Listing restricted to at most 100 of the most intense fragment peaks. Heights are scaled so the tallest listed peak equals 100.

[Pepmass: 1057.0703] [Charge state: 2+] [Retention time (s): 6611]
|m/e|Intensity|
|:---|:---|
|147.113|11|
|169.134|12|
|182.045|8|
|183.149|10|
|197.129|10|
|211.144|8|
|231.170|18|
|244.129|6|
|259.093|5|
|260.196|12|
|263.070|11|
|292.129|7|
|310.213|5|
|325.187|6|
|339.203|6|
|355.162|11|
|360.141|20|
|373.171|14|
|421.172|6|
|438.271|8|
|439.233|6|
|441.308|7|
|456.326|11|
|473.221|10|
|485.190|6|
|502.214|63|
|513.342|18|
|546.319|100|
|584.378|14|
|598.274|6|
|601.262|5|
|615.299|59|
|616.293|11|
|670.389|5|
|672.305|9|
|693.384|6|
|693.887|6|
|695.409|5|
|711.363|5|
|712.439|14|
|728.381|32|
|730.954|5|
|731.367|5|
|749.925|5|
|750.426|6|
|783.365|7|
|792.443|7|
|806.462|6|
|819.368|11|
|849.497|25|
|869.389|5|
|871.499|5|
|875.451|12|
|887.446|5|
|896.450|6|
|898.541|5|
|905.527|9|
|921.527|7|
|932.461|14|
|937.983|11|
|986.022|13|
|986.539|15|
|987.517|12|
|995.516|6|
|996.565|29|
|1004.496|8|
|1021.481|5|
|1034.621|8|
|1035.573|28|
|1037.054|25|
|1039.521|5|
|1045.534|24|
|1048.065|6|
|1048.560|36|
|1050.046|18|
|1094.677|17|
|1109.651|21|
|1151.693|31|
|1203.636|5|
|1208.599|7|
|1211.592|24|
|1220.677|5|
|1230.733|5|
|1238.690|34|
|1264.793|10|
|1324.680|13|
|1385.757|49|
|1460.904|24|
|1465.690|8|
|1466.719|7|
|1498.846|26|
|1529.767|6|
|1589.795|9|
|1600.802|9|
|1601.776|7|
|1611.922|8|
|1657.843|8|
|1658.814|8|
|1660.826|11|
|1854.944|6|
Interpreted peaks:
* 147.113 = y1 +K
* 260.196 = y2 +I
* 456.326 = y4 +PV
* 513.342 = y5 +G
* 584.378 = y6 +A
* 712.439 = y7 +Q
* 849.497 = y8 +H
* 996.565 = y9 +F
* 1109.651 = y10 +L
* 1238.690 = y11 +E
* 1385.757 = y12 +F
* 693.384 = y12++
* 1498.846 = y13 +L
* 749.925 = y13++
* 1611.922 = y14 +L
* 806.462 = y14++
* 986.022 = y17++ +TEE
* 244.129 = b2 +(+43.01)-VT
* 373.171 = b3 +E
* 502.214 = b4 +E
* 615.299 = b5 +L
* 728.381 = b6 +L
* 875.451 = b7 +F
* 1004.496 = b8 +E
* 1529.767 = b12
* 1600.802 = b13 +A
* 1657.843 = b14 +G
* 695.409 = y7-NH3
* 1220.677 = y11-H2O
* 355.162 = b3-H2O
* 1048.065 = p-H2O++
* 1048.560 = p-NH3++
* 169.134 = int. PV-CO
* 197.129 = int. PV
* 259.093 = int. EE
* 310.213 = int. PVI
* 325.187 = int. AGPV
* 360.141 = int. TEE
* 473.221 = int. TEEL
* 693.887 = y12++ 13C
* 750.426 = y13++ 13C
Candidate: (+43.01)-VTEELLFELFHQAGPVIK (near certain, 99%)
Precursor mass error: +0.2 ppm
Share of listed intensity explained: 49%
Taxon: Homo sapiens
Observed mass: 2112.126 Da
Order taken from the database: P15-V16

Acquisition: Taxon: Homo sapiens. Recorded for this sample: strain: U2OS; extract: His10-SUMO-2 conjugate purification (denaturing). Digestion was done with trypsin. The spectra were recorded with HCD fragmentation.